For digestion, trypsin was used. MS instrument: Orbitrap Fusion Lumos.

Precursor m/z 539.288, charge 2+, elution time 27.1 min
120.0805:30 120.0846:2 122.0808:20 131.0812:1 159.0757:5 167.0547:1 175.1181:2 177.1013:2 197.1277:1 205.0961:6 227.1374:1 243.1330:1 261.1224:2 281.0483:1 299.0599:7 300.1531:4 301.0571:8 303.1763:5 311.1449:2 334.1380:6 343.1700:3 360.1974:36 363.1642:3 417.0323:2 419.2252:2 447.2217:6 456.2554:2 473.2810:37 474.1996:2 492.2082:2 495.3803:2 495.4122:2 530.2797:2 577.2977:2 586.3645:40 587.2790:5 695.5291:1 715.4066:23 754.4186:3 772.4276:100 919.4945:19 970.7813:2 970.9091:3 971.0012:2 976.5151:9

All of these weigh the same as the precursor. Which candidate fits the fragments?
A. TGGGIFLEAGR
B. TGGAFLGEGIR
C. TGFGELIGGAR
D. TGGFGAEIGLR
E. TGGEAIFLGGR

Pick C, TGFGELIGGAR. Per candidate, the matched b and y ions number 5 for A, 4 for B, 12 for C, 6 for D and 4 for E.

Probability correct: 99%
Interpreted peaks: 772.43 = y8 | 586.36 = y6 | 473.28 = y5 | 360.20 = y4 | 120.08 = imm. F | 715.41 = y7 | 919.49 = y9 | 976.52 = y10 | 334.14 = internal FGE | 205.10 = internal GF | 447.22 = internal FGEL | 303.18 = y3 | 587.28 = b6-H2O | 159.08 = b2 | 300.15 = internal GEL | 363.16 = b4 | 343.17 = y4-NH3 | 754.42 = y8-H2O | 175.12 = y1 | 530.28 = prec-H2O^2 | 474.20 = b5-H2O | 492.21 = b5 | 177.10 = internal GF-CO | 456.26 = y5-NH3 | 131.08 = a2 | 243.13 = internal EL